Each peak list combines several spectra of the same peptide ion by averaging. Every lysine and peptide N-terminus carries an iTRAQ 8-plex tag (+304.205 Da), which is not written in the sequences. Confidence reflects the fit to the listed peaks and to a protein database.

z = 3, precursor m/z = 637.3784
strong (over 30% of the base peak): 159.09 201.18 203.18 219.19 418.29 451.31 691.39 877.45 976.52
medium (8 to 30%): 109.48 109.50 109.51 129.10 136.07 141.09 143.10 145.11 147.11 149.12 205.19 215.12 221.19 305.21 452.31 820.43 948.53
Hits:
#1 ISADEGVLALWK (confidence 0.99)
Formula: C74[13C]14H144N20[15N]2O24; Theoretical neutral mass: 1909.1134 Da; Matched intensity: 53%; Protein: Mitochondrial dicarboxylate/tricarboxylate transporter DTC (DTC, Q9C5M0); Organism: Arabidopsis thaliana
Fragment matches: 451.31 = y1, 418.29 = b1, 691.39 = b4, 820.43 = b5, 877.45 = b6, 976.52 = b7, 948.53 = a7, 159.09 = immonium W, 305.21 = intact tag

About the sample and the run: The sample was prepared from Arabidopsis thaliana. The experiment used HCD for fragmentation.